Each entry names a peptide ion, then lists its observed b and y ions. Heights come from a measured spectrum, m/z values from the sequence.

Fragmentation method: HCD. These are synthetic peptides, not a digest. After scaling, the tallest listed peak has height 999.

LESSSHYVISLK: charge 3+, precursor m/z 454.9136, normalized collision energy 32
147.1128 999 y1
243.1339 480 b2
260.1969 350 y2
321.1481 10 b6 2+
330.1660 20 b3
347.2289 569 y3
430.2554 500 y7 2+
460.3130 310 y4
473.7715 310 y8 2+
517.2875 230 y9 2+
559.3813 320 y5
560.8035 899 y10 2+
625.3248 270 y11 2+
641.2889 20 b6
722.4447 450 y6
804.3522 20 b7
859.5036 120 y7
903.4207 70 b8
946.5356 80 y8
1033.5676 40 y9
1103.5367 10 b10

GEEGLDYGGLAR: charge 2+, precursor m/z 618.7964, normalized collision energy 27
175.1190 70 y1
187.0713 759 b2
246.1561 100 y2
316.1139 150 b3
359.2401 30 y3
373.1354 100 b4
416.2616 140 y4
432.7323 20 y8 2+
473.2831 669 y5
486.2195 100 b5
525.7643 110 y10 2+
601.2464 50 b6
636.3464 579 y6
751.3734 999 y7
764.3098 40 b7
864.4574 180 y8
921.4789 519 y9
1050.5215 200 y10

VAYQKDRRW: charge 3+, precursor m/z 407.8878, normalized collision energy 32
171.1128 50 b2
205.0972 20 y1
259.1533 90 y3 2+
361.1983 40 y2
380.7143 40 y5 2+
444.7436 100 y6 2+
517.2994 110 y3
526.2752 509 y7 2+
561.7938 999 y8 2+

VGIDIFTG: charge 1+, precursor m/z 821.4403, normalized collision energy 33
157.0972 50 b2
177.0870 40 y2
270.1812 80 b3
324.1554 60 y3
385.2082 999 b4
498.2922 120 b5
645.3607 40 b6
746.4083 10 b7